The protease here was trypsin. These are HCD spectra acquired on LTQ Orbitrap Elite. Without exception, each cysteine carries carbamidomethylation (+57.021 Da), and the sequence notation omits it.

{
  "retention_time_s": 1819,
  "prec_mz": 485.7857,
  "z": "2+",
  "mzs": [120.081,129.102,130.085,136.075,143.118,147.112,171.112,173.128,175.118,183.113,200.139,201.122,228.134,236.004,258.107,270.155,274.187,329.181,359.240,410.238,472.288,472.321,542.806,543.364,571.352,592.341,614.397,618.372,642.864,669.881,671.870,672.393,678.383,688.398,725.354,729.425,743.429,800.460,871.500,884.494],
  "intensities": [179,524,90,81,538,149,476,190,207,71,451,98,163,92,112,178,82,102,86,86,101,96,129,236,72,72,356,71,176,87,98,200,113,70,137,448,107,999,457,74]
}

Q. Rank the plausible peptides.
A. VAADAALIAR, probability 0.99

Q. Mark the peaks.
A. 800.460 [y8+], 143.118 [a2+], 171.112 [b2+], 871.500 [y9+], 729.425 [y7+], 614.397 [y6+], 543.364 [y5+], 175.118 [y1+], 258.107 [internal AAD], 472.321 [y4+], 359.240 [y3+]

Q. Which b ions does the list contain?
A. b2.

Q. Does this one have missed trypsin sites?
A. No, none.

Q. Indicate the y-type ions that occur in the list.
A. y1, y3, y4, y5, y6, y7, y8 and y9.

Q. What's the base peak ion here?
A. Identity of m/z 800.460: y8+ - the last 8 residues (ADAALIAR), charge 1+.